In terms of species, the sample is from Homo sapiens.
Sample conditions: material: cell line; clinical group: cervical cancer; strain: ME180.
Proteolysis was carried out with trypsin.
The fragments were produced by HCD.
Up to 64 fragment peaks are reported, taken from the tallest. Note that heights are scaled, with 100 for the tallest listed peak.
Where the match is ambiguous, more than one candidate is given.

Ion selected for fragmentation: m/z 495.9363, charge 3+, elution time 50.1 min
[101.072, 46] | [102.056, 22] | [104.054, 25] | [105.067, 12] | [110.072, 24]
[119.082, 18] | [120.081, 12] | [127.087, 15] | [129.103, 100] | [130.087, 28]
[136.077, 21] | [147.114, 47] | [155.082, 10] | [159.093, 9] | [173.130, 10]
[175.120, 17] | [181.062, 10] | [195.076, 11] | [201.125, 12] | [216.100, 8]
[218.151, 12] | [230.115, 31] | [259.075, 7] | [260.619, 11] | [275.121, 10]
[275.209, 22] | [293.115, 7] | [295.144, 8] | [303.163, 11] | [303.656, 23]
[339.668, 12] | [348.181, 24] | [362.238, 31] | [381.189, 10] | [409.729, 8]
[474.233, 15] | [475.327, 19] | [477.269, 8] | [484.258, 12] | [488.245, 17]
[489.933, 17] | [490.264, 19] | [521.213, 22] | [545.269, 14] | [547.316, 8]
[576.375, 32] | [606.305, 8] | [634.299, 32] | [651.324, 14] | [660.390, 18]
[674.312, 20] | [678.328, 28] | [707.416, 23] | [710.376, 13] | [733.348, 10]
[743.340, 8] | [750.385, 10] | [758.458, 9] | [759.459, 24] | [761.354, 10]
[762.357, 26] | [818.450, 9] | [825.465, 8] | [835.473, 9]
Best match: QNTHGIQMTSIKK 0.99
Mods: none; Chemical formula: C62H108N20O20S; Monoisotopic mass: 1484.7769 Da; Share of listed intensity explained: 51%; Bonds covered: 6 of 12; Protein match: Tumor protein 63 (TP63, Q9H3D4); Organism: Homo sapiens; Measured neutral mass: 1484.787 Da; Order not shown by the fragments: Q1-I6, S10-I11
Marked peaks: a_1 = 101.072; Imm-M = 104.054; Imm-H = 110.072; y_1-H2O = 129.103; y_1-NH3 = 130.087; y_1 = 147.114; int. SI-CO = 173.130; int. SI = 201.125; int. NT = 216.100; b_5-H2O 2+ = 260.619; y_2 = 275.209; b_7-H2O 2+ = 381.189; y_7-NH3 2+ = 409.729; y_4 = 475.327; parent-H2O 3+ = 489.933; parent-NH3 3+ = 490.264; b_5-NH3 = 521.213; y_5 = 576.375; b_11 2+ = 606.305; b_6-NH3 = 634.299; b_6 = 651.324; y_6 = 707.416; b_7-NH3 = 762.357; y_7-NH3 = 818.450; y_7 = 835.473